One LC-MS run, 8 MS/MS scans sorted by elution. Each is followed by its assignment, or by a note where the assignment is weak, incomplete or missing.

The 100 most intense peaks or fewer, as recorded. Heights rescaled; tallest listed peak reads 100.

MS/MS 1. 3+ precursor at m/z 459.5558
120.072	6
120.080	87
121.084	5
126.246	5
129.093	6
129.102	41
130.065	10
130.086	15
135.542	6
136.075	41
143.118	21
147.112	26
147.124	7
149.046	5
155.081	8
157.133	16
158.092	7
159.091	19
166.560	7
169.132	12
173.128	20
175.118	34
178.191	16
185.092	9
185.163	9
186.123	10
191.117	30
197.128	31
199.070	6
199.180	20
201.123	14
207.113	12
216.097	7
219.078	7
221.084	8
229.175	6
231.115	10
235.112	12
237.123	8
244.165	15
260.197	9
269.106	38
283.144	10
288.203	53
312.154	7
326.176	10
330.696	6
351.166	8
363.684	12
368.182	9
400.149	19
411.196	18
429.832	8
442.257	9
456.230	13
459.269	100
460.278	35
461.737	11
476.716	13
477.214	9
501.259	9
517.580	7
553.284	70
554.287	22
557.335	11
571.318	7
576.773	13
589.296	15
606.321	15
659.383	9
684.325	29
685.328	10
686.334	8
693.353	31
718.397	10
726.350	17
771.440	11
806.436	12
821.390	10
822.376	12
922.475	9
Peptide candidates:
  [Gln->pyro-Glu]-QLTVMHMPGHSR - secure
Precursor error: -2.4 ppm
Backbone bonds with an ion: 8 of 11
Marked peaks: 175.118 (y1) | 456.230 (y4) | 553.284 (y5) | 684.325 (y6) | 821.390 (y7) | 411.196 (y7(2+)) | 476.716 (y8(2+)) | 351.166 (y9(3+)) | 576.773 (y10(2+)) | 326.176 (b3) | 158.092 (y1-17) | 207.113 (b2-18) | 197.128 (a2) | 400.149 (int(MHM)) | 477.214 (y8(2+) M+1) | 554.287 (y5 M+1) | 685.328 (y6 M+1) | 686.334 (y6 M+2)

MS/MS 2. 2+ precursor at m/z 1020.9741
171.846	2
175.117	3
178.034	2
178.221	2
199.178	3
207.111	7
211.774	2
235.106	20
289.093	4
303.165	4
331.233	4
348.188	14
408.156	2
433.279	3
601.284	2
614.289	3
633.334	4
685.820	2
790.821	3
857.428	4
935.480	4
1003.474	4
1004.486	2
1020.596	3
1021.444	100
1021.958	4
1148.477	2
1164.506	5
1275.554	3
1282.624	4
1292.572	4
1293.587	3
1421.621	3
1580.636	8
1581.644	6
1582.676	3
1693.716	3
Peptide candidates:
  YALIC[Carbamidomethyl]QQC[Carbamidomethyl]FSHNGMALK - probable
Precursor error: -2.1 ppm
Backbone bonds with an ion: 8 of 16
Marked peaks: 331.233 (y3) | 633.334 (y6) | 857.428 (y8) | 1164.506 (y10) | 1292.572 (y11) | 1580.636 (y13) | 790.821 (y13(2+)) | 235.106 (b2) | 348.188 (b3) | 1275.554 (y11-17) | 207.111 (a2) | 289.093 (int(C[Carbamidomethyl]Q)) | 1581.644 (y13 M+1)

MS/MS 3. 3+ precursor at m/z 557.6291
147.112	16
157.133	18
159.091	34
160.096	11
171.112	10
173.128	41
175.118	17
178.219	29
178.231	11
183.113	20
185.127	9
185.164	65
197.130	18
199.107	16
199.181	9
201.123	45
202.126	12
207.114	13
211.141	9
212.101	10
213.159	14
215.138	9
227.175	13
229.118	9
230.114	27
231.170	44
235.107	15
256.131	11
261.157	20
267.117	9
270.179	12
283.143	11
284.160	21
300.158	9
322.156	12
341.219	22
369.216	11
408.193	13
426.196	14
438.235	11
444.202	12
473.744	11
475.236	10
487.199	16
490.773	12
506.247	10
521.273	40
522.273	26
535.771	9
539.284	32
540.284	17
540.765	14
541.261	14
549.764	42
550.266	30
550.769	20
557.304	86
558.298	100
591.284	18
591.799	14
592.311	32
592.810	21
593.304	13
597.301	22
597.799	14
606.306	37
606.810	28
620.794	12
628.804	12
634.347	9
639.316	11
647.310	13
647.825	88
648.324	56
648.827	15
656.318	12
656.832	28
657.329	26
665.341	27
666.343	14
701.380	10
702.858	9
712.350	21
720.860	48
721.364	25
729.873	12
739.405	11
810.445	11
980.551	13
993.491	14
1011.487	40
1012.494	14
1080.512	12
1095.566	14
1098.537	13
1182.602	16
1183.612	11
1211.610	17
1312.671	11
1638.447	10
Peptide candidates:
  FDDHKGPTISLTQIV - probable
Precursor error: -1.2 ppm
Backbone bonds with an ion: 5 of 14
Marked peaks: 231.170 (y2) | 1011.487 (b9) | 506.247 (b9(2+)) | 549.764 (b10(2+)) | 1211.610 (b11) | 606.306 (b11(2+)) | 656.832 (b12(2+)) | 720.860 (b13(2+)) | 213.159 (y2-18) | 341.219 (y3-18) | 1080.512 (b10-18) | 540.765 (b10-18(2+)) | 597.301 (b11-18(2+)) | 647.825 (b12-18(2+)) | 712.350 (b13-17(2+)) | 235.107 (a2) | 1183.612 (a11) | 256.131 (int(GPT)) | 369.216 (int(GPTI)) | 550.266 (b10(2+) M+1) | 550.769 (b10(2+) M+2) | 597.799 (b11-18(2+) M+1) | 606.810 (b11(2+) M+1) | 648.324 (b12-18(2+) M+1) | 648.827 (b12-18(2+) M+2) | 657.329 (b12(2+) M+1) | 721.364 (b13(2+) M+1) | 1012.494 (b9 M+1)

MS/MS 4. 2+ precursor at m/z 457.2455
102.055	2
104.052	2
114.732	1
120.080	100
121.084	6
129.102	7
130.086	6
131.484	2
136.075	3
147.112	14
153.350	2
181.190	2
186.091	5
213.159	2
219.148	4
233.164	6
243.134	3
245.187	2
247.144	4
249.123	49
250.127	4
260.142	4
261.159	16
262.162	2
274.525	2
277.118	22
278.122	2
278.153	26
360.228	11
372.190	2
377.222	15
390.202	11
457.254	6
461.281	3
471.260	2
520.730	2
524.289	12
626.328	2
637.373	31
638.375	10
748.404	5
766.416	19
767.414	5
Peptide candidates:
  FELFVMK - secure
Precursor error: -1.6 ppm
Backbone bonds with an ion: 6 of 6
Marked peaks: 147.112 (y1) | 278.153 (y2) | 377.222 (y3) | 524.289 (y4) | 637.373 (y5) | 766.416 (y6) | 277.118 (b2) | 390.202 (b3) | 129.102 (y1-18) | 130.086 (y1-17) | 260.142 (y2-18) | 748.404 (y6-18) | 372.190 (b3-18) | 249.123 (a2) | 219.148 (int(FV-28)) | 233.164 (int(LF-28)) | 243.134 (int(EL)) | 247.144 (int(FV)) | 261.159 (int(LF)) | 360.228 (int(LFV)) | 102.055 (imm. E) | 104.052 (imm. M) | 120.080 (imm. F) | 121.084 (imm. F M+1) | 250.127 (a2 M+1) | 262.162 (int(LF) M+1) | 278.122 (b2 M+1) | 638.375 (y5 M+1) | 767.414 (y6 M+1)

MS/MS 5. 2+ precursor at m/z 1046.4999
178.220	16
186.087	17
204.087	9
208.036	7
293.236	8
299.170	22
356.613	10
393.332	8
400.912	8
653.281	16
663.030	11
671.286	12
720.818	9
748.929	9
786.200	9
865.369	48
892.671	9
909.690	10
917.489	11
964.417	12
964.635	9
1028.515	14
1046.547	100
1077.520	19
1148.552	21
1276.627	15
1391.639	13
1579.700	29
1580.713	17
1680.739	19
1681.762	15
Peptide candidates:
  GQLITGMDQALVGMC[Carbamidomethyl]VNER - secure
Precursor error: -2.8 ppm
Backbone bonds with an ion: 10 of 18
Marked peaks: 865.369 (y7) | 964.417 (y8) | 1077.520 (y9) | 1148.552 (y10) | 1276.627 (y11) | 1391.639 (y12) | 1579.700 (y14) | 1680.739 (y15) | 186.087 (b2) | 299.170 (b3) | 1580.713 (y14 M+1)

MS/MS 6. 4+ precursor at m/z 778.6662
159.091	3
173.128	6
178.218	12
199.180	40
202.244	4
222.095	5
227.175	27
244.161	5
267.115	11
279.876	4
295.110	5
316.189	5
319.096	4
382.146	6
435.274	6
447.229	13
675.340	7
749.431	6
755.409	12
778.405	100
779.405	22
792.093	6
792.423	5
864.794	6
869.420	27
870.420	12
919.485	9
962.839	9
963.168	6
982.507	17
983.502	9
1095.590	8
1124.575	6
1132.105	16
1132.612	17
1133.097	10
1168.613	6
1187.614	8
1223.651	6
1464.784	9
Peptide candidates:
  IIMYSIQPQHSHLVIQQLLGHLDANSR - probable
Precursor error: -2.9 ppm
Backbone bonds with an ion: 9 of 26
Marked peaks: 447.229 (y4) | 675.340 (y6) | 869.420 (y8) | 982.507 (y9) | 1095.590 (y10) | 1223.651 (y11) | 1464.784 (y13) | 1132.105 (y20(2+)) | 227.175 (b2) | 1187.614 (y21-17(2+)) | 199.180 (a2) | 267.115 (int(MY-28)) | 295.110 (int(MY)) | 870.420 (y8 M+1) | 983.502 (y9 M+1) | 1132.612 (y20(2+) M+1)

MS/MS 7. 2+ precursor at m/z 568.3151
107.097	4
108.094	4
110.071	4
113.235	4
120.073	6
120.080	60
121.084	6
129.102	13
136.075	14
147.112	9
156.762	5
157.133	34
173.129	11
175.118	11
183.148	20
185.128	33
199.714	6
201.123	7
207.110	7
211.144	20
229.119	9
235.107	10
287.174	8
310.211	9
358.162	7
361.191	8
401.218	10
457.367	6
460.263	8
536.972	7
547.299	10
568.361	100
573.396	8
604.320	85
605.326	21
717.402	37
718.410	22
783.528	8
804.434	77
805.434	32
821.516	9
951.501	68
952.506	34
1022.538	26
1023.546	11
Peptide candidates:
  LAFSLGSVWR - secure
Precursor error: -2.6 ppm
Backbone bonds with an ion: 8 of 9
Marked peaks: 175.118 (y1) | 460.263 (y3) | 547.299 (y4) | 604.320 (y5) | 717.402 (y6) | 804.434 (y7) | 951.501 (y8) | 1022.538 (y9) | 185.128 (b2) | 401.218 (b4-18) | 157.133 (a2) | 173.129 (int(SL-28)) | 201.123 (int(SL)) | 207.110 (int(FS-28)) | 235.107 (int(FS)) | 120.080 (imm. F) | 121.084 (imm. F M+1) | 605.326 (y5 M+1) | 718.410 (y6 M+1) | 805.434 (y7 M+1) | 952.506 (y8 M+1) | 1023.546 (y9 M+1)

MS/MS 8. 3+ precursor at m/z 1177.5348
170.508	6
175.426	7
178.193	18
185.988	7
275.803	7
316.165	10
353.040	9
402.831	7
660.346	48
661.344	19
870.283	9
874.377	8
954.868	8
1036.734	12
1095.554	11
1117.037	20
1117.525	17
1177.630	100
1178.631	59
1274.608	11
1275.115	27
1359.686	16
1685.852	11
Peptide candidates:
  DGSC[Carbamidomethyl]SAEYIPFAPGDYDVNITYGGAHIPGSPFR - uncertain
Marked peaks: 660.346 (y6) | 1095.554 (y11) | 1359.686 (y13) | 1685.852 (y16) | 1117.037 (y21(2+)) | 1274.608 (y24(2+)) | 870.283 (b8) | 316.165 (int(PFA)) | 661.344 (y6 M+1) | 1275.115 (y24(2+) M+1)

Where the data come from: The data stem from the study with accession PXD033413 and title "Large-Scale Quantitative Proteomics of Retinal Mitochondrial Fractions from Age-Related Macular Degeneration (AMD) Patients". This sample is of Homo sapiens origin. RPE pellets freeze/thawed, differential centrifugation to organelle-enriched fraction; surfactant cocktail extraction, precipitation, on-pellet tryptic digestion; nano-LC (65 cm C18, 180 min) Orbitrap Fusion Lumos DDA, HCD, 240k MS1 (IonStar label-free). Experimental condition: material: retinal pigment epithelium, organelle-enriched fraction; clinical group: no AMD (Minnesota Grading System stage 1). Proteins were cut into peptides with trypsin. The instrument was Orbitrap Fusion Lumos.